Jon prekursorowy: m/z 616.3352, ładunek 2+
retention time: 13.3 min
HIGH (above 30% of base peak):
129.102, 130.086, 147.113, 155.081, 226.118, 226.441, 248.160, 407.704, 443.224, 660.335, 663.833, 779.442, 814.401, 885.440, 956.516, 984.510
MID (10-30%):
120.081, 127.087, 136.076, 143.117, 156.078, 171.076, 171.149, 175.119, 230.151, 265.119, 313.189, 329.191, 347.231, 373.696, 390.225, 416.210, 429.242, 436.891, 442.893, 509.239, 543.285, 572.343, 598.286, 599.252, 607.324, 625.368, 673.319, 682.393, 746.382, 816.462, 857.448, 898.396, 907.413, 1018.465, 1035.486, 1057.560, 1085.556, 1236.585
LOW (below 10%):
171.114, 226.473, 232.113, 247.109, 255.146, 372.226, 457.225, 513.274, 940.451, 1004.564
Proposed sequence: C[+57.0215]VRPFPGAVTK - 0.99
Elemental formula: C55H90N16O14S | Calculated monoisotopic mass: 1230.6543 Da | Precursor error: +1.2 ppm | Backbone bonds with an ion: 6 of 10 | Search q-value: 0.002 | Protein match: Fibrillin-2 (FBN2, P35556) | Taxon: Homo sapiens | Observed mass: 1230.656 Da | Specificity: one end was not made by the enzyme
Interpreted peaks:
mz,ion
147.113,y1 +K
248.160,y2 +T
347.231,y3 +V
572.343,y6 +PGA
816.462,y8 +PF
416.210,b3 +C[+57.0215]VR
660.335,b5 +PF
814.401,b7 +PG
407.704,b7^2
885.440,b8 +A
443.224,b8^2
984.510,b9 +V
1085.556,b10 +T
543.285,b10^2
129.102,y1-H2O
130.086,y1-NH3
230.151,y2-H2O
232.113,a2
857.448,a8
956.516,a9
1057.560,a10
607.324,p-H2O^2
127.087,int(PG-CO)
143.117,int(AV-CO)
155.081,int(PG)
171.114,int(AV)
226.118,int(PGA)
120.081,imm F

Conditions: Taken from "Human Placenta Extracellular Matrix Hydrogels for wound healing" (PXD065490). Species sampled: Homo sapiens. Recorded for this sample: material: decellularized placental extracellular matrix. Enzymatic digestion was performed using trypsin. The instrument was Orbitrap Exploris 480.